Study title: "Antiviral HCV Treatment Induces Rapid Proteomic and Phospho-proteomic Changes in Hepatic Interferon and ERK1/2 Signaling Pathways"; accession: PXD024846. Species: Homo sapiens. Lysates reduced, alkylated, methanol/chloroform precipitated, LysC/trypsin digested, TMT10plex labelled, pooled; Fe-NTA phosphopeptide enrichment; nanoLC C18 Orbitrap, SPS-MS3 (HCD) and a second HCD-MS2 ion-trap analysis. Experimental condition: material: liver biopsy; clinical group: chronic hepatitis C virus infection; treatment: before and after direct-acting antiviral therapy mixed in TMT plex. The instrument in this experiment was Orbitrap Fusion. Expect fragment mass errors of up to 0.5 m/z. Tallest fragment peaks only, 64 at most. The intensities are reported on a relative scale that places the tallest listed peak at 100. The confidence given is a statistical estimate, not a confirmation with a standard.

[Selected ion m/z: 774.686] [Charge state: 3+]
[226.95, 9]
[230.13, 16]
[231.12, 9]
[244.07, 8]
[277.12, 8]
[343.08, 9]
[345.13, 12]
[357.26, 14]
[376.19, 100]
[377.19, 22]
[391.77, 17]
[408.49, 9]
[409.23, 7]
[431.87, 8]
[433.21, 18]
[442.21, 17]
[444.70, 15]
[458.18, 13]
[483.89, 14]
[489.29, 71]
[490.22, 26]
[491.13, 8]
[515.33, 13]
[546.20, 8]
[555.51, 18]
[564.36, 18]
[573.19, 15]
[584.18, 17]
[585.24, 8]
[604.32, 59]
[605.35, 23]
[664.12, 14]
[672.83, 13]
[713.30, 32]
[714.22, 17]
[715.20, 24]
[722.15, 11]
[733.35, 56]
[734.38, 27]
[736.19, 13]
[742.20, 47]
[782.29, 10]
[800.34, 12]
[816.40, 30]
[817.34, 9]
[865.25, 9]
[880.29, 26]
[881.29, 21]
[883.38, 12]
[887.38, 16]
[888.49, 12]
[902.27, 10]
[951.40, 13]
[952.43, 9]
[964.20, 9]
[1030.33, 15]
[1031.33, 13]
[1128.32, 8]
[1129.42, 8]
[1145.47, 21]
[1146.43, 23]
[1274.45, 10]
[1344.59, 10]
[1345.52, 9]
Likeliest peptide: [TMT6plex]-DIGSES[Phospho]TEDQAM[Oxidation]EDIK[TMT6plex]
Certainty: uncertain
Alternatives: [TMT6plex]-DIGSEST[Phospho]EDQAM[Oxidation]EDIK[TMT6plex] (outside chance); [TMT6plex]-DIGS[Phospho]ESTEDQAM[Oxidation]EDIK[TMT6plex] (outside chance)
Too few site-determining ions to place the modification firmly.
Observed mass: 2321.036 Da
Marked peaks, assuming the first:
345.13 b1+
376.19 y1+
377.19 y1+ 13C
431.87 y5-H2O++
458.18 b2+
489.29 y2+
490.22 y2+ 13C
515.33 b3+
573.19 b9-H3PO4++
584.18 b4-H2O+
585.24 b4-H2O+ 13C
604.32 y3+
605.35 y3+ 13C
672.83 b11-H3PO4++
713.30 y10++ or b5-H2O+
733.35 y4+
734.38 y4+ 13C
742.20 parent-H3PO4+++
800.34 b6-H3PO4+
880.29 b6-H2O+ or y5+
951.40 y6+
952.43 y6+ 13C
1128.32 b8+
1145.47 b9-H3PO4+
1344.59 b11-H3PO4+
1345.52 b11-H3PO4+ 13C